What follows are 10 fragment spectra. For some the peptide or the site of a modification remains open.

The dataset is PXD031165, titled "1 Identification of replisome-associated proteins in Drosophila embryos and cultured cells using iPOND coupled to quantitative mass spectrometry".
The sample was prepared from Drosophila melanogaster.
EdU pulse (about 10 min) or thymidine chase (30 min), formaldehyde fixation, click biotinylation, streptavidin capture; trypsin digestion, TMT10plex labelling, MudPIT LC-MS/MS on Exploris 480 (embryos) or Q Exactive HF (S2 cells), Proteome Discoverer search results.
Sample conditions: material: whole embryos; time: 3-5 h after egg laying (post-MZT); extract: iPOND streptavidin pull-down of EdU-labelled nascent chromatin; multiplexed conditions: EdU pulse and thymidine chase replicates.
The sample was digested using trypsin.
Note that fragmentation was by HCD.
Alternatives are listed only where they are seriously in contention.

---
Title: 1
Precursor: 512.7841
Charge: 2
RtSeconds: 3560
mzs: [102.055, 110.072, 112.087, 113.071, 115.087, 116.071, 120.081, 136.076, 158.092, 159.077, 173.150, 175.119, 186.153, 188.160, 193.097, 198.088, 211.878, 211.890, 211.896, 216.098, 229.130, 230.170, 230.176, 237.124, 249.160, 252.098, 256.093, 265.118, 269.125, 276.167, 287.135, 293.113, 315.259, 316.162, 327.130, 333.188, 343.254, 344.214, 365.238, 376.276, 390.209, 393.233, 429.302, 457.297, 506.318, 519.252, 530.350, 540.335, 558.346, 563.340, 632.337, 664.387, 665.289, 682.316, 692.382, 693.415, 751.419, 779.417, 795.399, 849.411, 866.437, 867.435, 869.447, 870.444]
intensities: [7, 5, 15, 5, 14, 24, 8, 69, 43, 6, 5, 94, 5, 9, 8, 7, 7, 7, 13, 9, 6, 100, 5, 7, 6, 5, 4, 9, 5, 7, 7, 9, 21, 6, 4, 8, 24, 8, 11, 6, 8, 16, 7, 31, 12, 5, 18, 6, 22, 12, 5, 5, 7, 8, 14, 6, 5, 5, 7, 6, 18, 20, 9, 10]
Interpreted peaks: {"230.170": "cleaved tag", "175.119": "y1", "136.076": "imm Y", "158.092": "y1-17", "393.233": "b1", "112.087": "imm R-17", "692.382": "b4", "506.318": "b2", "563.340": "b3", "365.238": "a1", "333.188": "y3", "102.055": "imm E", "316.162": "y3-17", "229.130": "y2-17", "519.252": "y5", "751.419": "a5", "632.337": "y6", "779.417": "b5", "664.387": "a4"}
Proposed peptides:
- (tmt)-YIGESAR | 65%
- (tmt)-LYEGSAR | 15%
- something unlisted | 20%
The fragments do not clearly separate these candidates.

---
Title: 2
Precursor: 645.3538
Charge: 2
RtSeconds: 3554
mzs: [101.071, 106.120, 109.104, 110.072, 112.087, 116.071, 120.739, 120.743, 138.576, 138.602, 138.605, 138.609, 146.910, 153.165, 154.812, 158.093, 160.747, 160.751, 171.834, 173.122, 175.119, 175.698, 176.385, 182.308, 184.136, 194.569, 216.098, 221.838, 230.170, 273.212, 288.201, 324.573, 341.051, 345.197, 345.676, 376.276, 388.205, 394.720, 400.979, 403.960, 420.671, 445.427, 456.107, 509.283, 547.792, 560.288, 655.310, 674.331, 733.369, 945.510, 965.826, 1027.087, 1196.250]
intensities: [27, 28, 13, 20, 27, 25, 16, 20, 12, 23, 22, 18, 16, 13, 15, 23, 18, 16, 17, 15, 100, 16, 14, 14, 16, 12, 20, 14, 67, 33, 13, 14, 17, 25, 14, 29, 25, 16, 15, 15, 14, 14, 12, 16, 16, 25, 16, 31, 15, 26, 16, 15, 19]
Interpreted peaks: {"175.119": "y1", "230.170": "cleaved tag", "674.331": "b4", "112.087": "imm R-17", "101.071": "imm Q", "945.510": "y8", "345.197": "b1", "560.288": "b3", "158.093": "y1-17", "288.201": "y2"}
Proposed peptides:
- (tmt)-DTNNSQLLR | 70%
- something unlisted | 30%

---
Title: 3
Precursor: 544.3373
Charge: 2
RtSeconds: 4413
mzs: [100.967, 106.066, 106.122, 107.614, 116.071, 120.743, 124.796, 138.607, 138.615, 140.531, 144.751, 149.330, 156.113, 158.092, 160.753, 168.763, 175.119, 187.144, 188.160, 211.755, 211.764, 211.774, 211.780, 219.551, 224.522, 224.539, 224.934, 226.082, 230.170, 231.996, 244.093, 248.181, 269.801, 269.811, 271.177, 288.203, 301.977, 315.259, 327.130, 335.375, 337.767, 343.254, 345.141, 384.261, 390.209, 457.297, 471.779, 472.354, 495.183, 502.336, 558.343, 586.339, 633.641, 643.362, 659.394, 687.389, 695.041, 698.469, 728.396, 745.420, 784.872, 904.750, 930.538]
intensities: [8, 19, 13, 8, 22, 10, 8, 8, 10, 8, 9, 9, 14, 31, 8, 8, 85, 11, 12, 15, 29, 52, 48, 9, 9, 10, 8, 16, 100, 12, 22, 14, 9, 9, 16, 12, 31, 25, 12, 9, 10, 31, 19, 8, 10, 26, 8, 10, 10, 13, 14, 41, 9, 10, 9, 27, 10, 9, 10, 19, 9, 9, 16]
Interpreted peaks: {"230.170": "cleaved tag", "175.119": "y1", "586.339": "b3", "158.092": "y1-17", "343.254": "b1", "687.389": "b4", "457.297": "b2", "315.259": "a1", "745.420": "y6", "345.141": "int NET", "271.177": "y2-17", "558.343": "a3", "502.336": "y4", "327.130": "int NET-18", "288.203": "y2", "728.396": "y6-17", "659.394": "a4", "384.261": "y3-17"}
Proposed peptides:
- (tmt)-LNETLLR | 80%
- something unlisted | 20%

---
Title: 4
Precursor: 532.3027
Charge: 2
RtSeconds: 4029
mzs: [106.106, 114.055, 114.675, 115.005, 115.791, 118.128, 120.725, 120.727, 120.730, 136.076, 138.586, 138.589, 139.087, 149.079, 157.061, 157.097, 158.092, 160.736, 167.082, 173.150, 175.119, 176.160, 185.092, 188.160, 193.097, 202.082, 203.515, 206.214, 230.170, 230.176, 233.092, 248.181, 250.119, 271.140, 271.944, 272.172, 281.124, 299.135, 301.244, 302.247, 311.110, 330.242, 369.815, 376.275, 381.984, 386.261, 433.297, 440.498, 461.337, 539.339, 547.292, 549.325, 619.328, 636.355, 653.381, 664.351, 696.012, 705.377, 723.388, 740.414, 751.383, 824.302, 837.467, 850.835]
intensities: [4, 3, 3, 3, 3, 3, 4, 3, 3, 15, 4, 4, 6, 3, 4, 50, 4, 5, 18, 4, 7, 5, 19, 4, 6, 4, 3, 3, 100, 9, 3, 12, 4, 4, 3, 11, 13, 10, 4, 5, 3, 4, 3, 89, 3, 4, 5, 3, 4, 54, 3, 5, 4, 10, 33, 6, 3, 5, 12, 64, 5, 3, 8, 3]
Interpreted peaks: {"230.170": "cleaved tag", "376.275": "y1", "740.414": "y4", "539.339": "y2", "157.097": "int PS-28", "653.381": "y3", "185.092": "int PS", "167.082": "int PS-18", "136.076": "imm Y", "281.124": "int PSN-18", "723.388": "y4-17", "299.135": "int PSN", "636.355": "y3-17", "837.467": "y5", "202.082": "int SN", "114.055": "b1"}
Proposed peptides:
- (ac)-ALPSNYK(tmt) | 95%

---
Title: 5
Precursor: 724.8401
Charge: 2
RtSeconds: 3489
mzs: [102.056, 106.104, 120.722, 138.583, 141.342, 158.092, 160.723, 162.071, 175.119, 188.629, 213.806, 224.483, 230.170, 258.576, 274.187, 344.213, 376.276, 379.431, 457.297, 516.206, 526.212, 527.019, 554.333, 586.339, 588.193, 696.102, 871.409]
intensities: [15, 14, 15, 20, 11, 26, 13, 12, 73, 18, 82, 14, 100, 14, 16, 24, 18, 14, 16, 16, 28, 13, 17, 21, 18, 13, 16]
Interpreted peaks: none made
Proposed peptides: unassigned

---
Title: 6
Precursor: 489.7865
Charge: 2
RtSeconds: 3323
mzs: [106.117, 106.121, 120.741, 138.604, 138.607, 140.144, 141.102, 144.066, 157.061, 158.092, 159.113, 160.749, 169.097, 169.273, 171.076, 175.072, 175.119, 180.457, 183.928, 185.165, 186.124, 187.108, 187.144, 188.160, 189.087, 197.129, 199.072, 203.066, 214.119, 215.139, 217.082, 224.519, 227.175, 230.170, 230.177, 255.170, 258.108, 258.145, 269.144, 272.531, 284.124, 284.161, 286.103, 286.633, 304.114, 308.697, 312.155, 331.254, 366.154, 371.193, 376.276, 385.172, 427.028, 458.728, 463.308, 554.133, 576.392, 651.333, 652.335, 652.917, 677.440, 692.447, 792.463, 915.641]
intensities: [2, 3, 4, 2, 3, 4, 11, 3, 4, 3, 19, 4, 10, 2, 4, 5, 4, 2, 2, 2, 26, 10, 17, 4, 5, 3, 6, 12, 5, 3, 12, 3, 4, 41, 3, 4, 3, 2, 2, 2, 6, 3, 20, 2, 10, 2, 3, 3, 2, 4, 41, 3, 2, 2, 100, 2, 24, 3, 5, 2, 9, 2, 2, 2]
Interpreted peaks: none made
Proposed peptides: none found

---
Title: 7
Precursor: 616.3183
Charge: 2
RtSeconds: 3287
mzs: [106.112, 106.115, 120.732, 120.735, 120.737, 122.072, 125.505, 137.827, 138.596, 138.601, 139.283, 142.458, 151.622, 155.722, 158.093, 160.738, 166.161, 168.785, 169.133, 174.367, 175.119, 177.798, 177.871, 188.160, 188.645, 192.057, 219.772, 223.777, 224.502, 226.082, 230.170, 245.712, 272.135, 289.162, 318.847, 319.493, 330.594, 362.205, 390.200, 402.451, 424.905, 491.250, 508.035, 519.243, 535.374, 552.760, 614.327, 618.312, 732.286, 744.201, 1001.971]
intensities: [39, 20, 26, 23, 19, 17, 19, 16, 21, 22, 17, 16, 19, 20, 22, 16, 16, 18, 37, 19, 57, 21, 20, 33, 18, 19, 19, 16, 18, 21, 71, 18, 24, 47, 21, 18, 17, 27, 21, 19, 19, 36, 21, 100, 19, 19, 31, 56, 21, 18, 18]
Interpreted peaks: {"519.243": "b2", "230.170": "cleaved tag", "175.119": "y1", "618.312": "b3", "289.162": "y2", "491.250": "a2", "614.327": "y5", "362.205": "a1", "272.135": "y2-17", "158.093": "y1-17", "390.200": "b1"}
Proposed peptides:
- (tmt)-C(cam)EVPVENR | 70%
- something unlisted | 30%

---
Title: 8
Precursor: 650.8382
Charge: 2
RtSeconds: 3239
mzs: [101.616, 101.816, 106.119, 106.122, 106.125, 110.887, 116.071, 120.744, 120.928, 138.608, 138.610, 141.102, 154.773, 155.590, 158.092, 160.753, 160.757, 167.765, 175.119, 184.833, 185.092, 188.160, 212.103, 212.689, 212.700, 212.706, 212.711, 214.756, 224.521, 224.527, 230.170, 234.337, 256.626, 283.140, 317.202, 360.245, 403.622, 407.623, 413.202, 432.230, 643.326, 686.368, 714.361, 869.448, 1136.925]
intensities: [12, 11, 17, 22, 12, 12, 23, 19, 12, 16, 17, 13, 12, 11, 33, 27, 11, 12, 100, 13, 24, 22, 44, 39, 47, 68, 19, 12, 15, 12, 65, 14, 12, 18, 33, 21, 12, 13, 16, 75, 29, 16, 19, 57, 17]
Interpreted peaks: {"175.119": "y1", "432.230": "b2", "230.170": "cleaved tag", "869.448": "y8", "158.092": "y1-17", "317.202": "b1", "643.326": "b4", "714.361": "b5", "283.140": "int PNA", "686.368": "a5", "413.202": "int PSID"}
Proposed peptides:
- (tmt)-SDPNAPSIDR | 75%
- something unlisted | 25%

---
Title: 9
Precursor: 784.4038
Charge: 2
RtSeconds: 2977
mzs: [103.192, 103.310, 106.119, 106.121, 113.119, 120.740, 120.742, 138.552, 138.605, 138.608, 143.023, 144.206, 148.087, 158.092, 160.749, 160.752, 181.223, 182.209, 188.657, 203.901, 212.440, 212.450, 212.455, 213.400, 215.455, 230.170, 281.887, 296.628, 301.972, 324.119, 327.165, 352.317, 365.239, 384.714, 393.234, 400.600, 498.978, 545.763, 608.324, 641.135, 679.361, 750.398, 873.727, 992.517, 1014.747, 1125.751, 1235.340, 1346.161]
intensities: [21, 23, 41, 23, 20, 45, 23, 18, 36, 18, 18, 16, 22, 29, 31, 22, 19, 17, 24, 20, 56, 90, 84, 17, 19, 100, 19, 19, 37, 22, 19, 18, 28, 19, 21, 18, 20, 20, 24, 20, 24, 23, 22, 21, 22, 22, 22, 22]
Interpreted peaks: {"230.170": "cleaved tag", "158.092": "y1-17", "365.239": "a1", "679.361": "b4", "608.324": "b3", "750.398": "b5", "393.234": "b1"}
Proposed peptides:
- (tmt)-YSQAATGQQQTR | 50%
- something unlisted | 50%

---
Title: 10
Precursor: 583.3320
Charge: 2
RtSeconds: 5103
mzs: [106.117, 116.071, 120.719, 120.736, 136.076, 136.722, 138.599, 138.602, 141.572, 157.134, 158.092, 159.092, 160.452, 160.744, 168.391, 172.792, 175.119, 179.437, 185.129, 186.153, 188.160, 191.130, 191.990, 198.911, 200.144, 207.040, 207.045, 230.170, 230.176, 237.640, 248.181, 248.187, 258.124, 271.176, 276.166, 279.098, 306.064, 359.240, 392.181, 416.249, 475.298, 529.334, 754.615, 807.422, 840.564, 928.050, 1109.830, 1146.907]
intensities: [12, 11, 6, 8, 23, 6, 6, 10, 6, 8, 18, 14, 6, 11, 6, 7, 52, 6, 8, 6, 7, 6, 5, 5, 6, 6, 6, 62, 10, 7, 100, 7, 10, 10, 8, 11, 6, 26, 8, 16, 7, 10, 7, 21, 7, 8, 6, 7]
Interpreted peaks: {"230.170": "cleaved tag", "175.119": "y1", "359.240": "y3", "136.076": "imm Y", "807.422": "b4", "158.092": "y1-17", "416.249": "b1", "159.092": "imm W", "529.334": "b2", "271.176": "y2-17", "392.181": "int LYD", "237.640": "y4(2+)"}
Proposed peptides:
- (tmt)-WLYDAIR | 65%
- something unlisted | 35%